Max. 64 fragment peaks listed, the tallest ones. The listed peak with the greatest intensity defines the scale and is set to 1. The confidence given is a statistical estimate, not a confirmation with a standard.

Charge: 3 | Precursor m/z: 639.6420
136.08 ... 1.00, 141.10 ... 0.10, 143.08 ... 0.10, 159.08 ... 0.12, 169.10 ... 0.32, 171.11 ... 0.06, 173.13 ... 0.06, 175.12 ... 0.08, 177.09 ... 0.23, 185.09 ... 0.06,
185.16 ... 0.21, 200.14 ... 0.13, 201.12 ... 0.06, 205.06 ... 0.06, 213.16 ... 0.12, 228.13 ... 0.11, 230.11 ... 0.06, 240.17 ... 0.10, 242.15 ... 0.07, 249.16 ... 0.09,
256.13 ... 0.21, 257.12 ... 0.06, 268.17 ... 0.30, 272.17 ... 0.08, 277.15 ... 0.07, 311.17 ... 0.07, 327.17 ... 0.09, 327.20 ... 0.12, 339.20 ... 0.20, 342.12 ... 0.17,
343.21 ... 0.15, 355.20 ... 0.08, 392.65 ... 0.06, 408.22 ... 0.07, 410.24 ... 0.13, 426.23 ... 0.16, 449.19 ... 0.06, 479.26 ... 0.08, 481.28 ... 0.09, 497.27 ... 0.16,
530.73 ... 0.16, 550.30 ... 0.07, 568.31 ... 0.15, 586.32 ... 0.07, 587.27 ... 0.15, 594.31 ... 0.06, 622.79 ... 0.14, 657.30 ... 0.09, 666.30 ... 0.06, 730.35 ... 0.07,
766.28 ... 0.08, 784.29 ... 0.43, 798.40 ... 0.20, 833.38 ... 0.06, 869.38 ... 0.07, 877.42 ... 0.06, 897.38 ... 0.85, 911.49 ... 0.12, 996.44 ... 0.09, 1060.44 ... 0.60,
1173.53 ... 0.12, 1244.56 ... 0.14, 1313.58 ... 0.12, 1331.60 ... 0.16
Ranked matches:
  M[Oxidation]GHPESEIYLASPAVAAAS 98%
Precursor error: +2.9 ppm | Protein match: 3-isopropylmalate dehydratase large subunit (leuC, A3DHI4) | Location: 389-407 | Specificity: one end was not made by the enzyme
Marked peaks: y2 177.09, y7 586.32, b2 205.06, b3 342.12, b7 784.29, b7^2 392.65, b8 897.38, b8^2 449.19, b9 1060.44, b9^2 530.73, b10 1173.53, b10^2 587.27, b11 1244.56, b11^2 622.79, b12 1331.60, b12^2 666.30, y2-H2O 159.08, y3-H2O 230.11, y7-H2O 568.31, b7-H2O 766.28, b8-CH4SO 833.38, b9-CH4SO 996.44, b12-H2O 1313.58, b12-H2O^2 657.30, a8 869.38, PA-CO internal 141.10, AA internal 143.08, PA internal 169.10, AV internal 171.11, SP internal 185.09, AVA internal 242.15, IY-CO internal 249.16, ASP internal 256.13, PAV internal 268.17, IY internal 277.15, ASPA internal 327.17, PAVA internal 339.20, SPAV internal 355.20, PAVAA internal 410.24, PAVAAA internal 481.28, immonium Y 136.08

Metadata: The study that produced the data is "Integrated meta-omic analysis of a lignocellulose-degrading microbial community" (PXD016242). Experimental condition: organism: SEM1b microbial consortium (Ruminiclostridium thermocellum, Coprothermobacter proteolyticus, Methanothermobacter thermautotrophicus and others); material: cells from culture; medium: spruce cellulose medium; time: 38 h. Proteins were digested with trypsin. MS instrument: Q Exactive | fragmentation: HCD.